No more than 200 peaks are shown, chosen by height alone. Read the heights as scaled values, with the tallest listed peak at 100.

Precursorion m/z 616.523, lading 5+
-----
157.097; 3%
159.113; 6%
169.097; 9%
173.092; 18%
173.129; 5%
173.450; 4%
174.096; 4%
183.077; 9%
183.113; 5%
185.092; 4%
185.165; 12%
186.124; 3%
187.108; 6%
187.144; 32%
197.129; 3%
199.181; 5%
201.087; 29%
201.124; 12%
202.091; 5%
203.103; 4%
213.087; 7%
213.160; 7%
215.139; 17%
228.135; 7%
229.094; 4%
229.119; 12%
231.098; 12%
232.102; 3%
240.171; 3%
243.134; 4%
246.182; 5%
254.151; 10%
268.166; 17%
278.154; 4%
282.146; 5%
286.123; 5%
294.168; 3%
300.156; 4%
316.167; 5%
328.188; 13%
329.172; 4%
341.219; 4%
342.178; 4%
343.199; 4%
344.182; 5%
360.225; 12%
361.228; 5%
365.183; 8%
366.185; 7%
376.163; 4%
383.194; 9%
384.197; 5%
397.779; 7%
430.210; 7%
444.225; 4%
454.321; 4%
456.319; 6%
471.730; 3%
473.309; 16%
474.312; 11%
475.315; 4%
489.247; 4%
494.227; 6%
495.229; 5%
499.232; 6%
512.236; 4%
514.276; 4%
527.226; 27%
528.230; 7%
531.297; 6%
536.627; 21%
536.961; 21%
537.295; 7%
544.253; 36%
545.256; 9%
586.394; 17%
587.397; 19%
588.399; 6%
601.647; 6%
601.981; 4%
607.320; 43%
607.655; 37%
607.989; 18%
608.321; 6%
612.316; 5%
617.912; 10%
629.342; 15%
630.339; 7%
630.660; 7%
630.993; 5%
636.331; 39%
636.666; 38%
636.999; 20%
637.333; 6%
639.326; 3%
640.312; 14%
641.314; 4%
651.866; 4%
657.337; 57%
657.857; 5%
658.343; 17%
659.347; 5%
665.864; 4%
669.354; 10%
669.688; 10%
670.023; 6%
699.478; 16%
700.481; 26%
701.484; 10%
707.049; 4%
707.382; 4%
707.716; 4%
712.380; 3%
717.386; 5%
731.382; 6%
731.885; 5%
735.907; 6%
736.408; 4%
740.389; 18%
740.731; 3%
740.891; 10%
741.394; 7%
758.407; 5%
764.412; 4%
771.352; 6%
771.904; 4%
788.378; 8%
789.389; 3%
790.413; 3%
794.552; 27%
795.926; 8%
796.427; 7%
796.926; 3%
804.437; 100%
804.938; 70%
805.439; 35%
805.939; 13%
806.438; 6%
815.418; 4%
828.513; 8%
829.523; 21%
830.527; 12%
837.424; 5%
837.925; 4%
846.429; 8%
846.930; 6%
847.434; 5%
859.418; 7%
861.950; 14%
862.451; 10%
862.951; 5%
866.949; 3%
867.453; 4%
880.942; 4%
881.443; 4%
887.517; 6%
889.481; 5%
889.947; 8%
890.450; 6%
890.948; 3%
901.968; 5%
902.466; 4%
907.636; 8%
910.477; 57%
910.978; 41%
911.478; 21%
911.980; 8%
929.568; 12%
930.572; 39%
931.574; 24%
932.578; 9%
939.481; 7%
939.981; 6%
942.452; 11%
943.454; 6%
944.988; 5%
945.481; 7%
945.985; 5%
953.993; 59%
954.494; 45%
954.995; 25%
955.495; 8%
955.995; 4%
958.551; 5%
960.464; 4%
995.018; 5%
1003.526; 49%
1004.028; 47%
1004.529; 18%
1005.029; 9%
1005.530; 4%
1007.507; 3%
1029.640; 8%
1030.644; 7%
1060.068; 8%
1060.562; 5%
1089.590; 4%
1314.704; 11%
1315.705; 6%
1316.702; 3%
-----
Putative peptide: PAFGGNLMATIVSPDHRPQMATVRPGVMK, high, 99%
Formula: C134H220N40O37S3 | Monoisotopic mass: 3077.5725 Da | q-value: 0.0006 | Source protein: Electron transfer flavoprotein FAD-binding domain protein (etfA, D5RDU7) | Protein positions: 197-225 | Species: Fusobacterium nucleatum | Observed mass: 3077.579 Da | Stretches of unproven order: P1-A2, P18-Q19, T22-R24, P25-V27, M28-K29
Matched peaks: 278.154 y2 +MK, 531.297 y5 +PGV, 887.517 y8 +TVR, 958.551 y9 +A, 1089.590 y10 +M, 1314.704 y12 +PQ, 657.857 y12 2+, 735.907 y13 2+ +R, 804.437 y14 2+ +H, 536.627 y14 3+, 861.950 y15 2+ +D, 910.477 y16 2+ +P, 607.320 y16 3+, 953.993 y17 2+ +S, 636.331 y17 3+, 1003.526 y18 2+ +V, 669.354 y18 3+, 1060.068 y19 2+ +I, 707.049 y19 3+, 764.412 y21 3+ +AT, 169.097 b2 +PA, 316.167 b3 +F, 430.210 b5 +GG, 544.253 b6 +N, 657.337 b7 +L, 788.378 b8 +M, 859.418 b9 +A, 960.464 b10 +T, 514.276 y5-NH3, 795.926 y14-NH3 2+, 901.968 y16-NH3 2+, 944.988 y17-H2O 2+, 945.481 y17-NH3 2+, 995.018 y18-NH3 2+, 527.226 b6-NH3, 639.326 b7-H2O, 640.312 b7-NH3, 771.352 b8-NH3, 942.452 b10-H2O, 629.342 a7, 157.097 int GV, 159.113 int VS-CO, 173.092 int AT, 173.129 int TV-CO, 183.113 int TV-H2O, 185.092 int SP, 185.165 int IV-CO, 187.108 int VS, 187.144 int TI-CO, 197.129 int TI-H2O, 201.124 int TV, 213.087 int PD, 213.160 int IV, 215.139 int TI, 228.135 int NL, 229.094 int GGN, 254.151 int PGV, 294.168 int HR, 342.178 int GGNL, 376.163 int FGGN, 174.096 int AT isotope, 528.230 b6-NH3 isotope, 536.961 y14 3+ isotope, 537.295 y14 3+ 2nd isotope, 545.256 b6 isotope, 607.655 y16 3+ isotope, 607.989 y16 3+ 2nd isotope, 608.321 y16 3+ 3rd isotope, 636.666 y17 3+ isotope, 636.999 y17 3+ 2nd isotope, 637.333 y17 3+ 3rd isotope, 641.314 b7-NH3 isotope, 658.343 b7 isotope, 659.347 b7 2nd isotope, 669.688 y18 3+ isotope, 670.023 y18 3+ 2nd isotope, 707.382 y19 3+ isotope, 707.716 y19 3+ 2nd isotope, 736.408 y13 2+ isotope, 796.427 y14-NH3 2+ isotope, 796.926 y14-NH3 2+ 2nd isotope, 804.938 y14 2+ isotope, 805.439 y14 2+ 2nd isotope, 805.939 y14 2+ 3rd isotope, 862.451 y15 2+ isotope, 862.951 y15 2+ 2nd isotope, 902.466 y16-NH3 2+ isotope, 910.978 y16 2+ isotope, 911.478 y16 2+ 2nd isotope, 911.980 y16 2+ 3rd isotope, 943.454 b10-H2O isotope, 945.985 y17-NH3 2+ isotope, 954.494 y17 2+ isotope, 954.995 y17 2+ 2nd isotope, 955.495 y17 2+ 3rd isotope, 1004.028 y18 2+ isotope, 1004.529 y18 2+ 2nd isotope, 1005.029 y18 2+ 3rd isotope, 1060.562 y19 2+ isotope, 1315.705 y12 isotope, 1316.702 y12 2nd isotope

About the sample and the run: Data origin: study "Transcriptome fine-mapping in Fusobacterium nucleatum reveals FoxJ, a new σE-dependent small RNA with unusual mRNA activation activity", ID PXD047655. organism=Fusobacterium nucleatum subsp. nucleatum ATCC 23726. Sample conditions: strain: ATCC 23726; material: cells; genome: NZ_CP028109.1. Enzyme: trypsin. Setup: Orbitrap Fusion, HCD.